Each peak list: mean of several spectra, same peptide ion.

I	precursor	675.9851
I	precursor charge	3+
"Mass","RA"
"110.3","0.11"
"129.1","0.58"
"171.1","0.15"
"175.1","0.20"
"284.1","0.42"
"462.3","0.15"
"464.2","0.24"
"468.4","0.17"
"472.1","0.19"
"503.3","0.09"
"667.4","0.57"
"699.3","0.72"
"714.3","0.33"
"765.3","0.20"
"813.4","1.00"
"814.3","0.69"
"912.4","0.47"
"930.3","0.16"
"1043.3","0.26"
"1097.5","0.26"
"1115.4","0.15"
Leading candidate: HGSVM(+15.99)DASGANAVNGGISTHK
Confidence: 90%
Mods: oxidation on M5 | Chemical formula: C81H132N28O31S | Matched intensity: 59%
Peak annotations:
813.4  y_8
699.3  y_7
129.1  y_1-H2O
912.4  y_9
284.1  y_2
714.3  b_7
1043.3  b_11
1097.5  y_11
472.1  y_4

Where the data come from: This sample is of Zea mays origin. MS/MS fragmentation: HCD. MS2 resolution: low (0.5 m/z tolerance).